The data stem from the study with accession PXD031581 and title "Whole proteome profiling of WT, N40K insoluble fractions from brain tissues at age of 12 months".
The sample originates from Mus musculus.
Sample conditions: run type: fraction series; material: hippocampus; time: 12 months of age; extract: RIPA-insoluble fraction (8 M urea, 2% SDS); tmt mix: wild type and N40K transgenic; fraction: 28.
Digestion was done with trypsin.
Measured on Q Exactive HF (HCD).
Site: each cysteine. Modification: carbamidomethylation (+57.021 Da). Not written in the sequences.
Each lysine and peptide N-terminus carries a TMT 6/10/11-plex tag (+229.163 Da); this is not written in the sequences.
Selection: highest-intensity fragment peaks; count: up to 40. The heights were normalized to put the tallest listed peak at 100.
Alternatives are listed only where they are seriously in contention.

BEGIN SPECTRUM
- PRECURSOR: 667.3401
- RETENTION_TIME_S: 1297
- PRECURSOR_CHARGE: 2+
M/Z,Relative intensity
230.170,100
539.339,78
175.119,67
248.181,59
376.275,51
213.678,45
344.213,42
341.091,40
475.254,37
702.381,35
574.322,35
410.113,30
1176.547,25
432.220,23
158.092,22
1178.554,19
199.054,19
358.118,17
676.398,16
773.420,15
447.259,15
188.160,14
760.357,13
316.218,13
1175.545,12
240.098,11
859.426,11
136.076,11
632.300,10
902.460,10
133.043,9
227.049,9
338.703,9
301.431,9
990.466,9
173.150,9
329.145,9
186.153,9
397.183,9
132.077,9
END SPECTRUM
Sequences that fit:
1) NMVQAEQER [99%]
PTMs: only the fixed ones
Calculated mass: 1332.6659 Da
Mass error: -0.2 ppm
Share of listed intensity explained: 47%
Backbone bonds with an ion: 7 of 8
Measured neutral mass: 1332.666 Da
Ions assigned:
- 175.119: y1
- 432.220: y3
- 632.300: y5
- 760.357: y6
- 859.426: y7
- 990.466: y8
- 344.213: b1
- 475.254: b2
- 574.322: b3
- 702.381: b4
- 773.420: b5
- 902.460: b6
- 158.092: y1-NH3
- 316.218: a1
- 447.259: a2
- 329.145: internal-QAE
- 230.170: whole tag